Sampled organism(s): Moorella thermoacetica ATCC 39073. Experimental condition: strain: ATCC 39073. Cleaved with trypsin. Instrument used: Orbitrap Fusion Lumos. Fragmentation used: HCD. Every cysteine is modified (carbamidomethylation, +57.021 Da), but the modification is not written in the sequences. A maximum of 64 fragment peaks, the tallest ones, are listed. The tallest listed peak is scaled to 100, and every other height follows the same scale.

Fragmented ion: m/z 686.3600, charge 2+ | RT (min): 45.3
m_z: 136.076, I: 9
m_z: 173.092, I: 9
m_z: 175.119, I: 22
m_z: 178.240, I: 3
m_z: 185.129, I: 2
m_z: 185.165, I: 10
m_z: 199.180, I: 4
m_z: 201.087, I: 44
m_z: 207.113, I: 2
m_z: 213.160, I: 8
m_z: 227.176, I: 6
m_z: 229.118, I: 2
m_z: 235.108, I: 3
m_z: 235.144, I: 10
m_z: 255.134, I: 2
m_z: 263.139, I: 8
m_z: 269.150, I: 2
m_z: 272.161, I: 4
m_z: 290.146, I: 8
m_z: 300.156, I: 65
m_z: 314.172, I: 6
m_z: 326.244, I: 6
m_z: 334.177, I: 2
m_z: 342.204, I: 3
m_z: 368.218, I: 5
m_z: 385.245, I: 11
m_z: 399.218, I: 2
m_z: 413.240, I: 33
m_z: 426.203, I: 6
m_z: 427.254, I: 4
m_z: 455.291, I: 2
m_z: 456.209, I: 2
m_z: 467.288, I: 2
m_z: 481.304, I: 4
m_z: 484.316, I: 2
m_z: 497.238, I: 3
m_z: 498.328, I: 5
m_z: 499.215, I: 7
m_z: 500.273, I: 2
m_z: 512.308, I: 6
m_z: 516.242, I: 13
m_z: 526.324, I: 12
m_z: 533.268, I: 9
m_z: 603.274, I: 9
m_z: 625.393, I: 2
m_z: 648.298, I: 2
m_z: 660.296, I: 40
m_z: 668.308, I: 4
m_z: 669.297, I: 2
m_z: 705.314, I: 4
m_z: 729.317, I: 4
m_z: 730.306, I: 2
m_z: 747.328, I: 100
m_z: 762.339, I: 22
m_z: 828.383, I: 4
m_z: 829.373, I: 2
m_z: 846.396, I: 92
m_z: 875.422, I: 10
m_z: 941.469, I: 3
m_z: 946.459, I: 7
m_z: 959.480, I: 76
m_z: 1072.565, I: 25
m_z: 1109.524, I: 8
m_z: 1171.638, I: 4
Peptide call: AEVILVSGSPEDR (99%)
PTMs: none; Formula: C58H98N16O22; Monoisotopic mass: 1370.7042 Da; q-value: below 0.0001; Stretches of unproven order: A1-E2, P10-E11
Fragment assignments:
  747.328 y7
  846.396 y8
  959.480 y9
  300.156 b3
  201.087 b2
  660.296 y6
  413.240 b4
  1072.565 y10
  175.119 y1
  516.242 y4
  526.324 b5
  385.245 a4
  185.165 VI-CO internal
  173.092 a2
  603.274 y5
  290.146 y2
  213.160 VI internal
  499.215 y4-NH3
  326.244 VIL internal
  227.176 IL internal
  498.328 a5
  199.180 IL-CO internal
  1171.638 y11
  729.317 y7-H2O
  828.383 y8-H2O
  272.161 a3
  941.469 y9-H2O
  342.204 EVI internal
  730.306 y7-NH3
  229.118 EV internal
  625.393 b6
  829.373 y8-NH3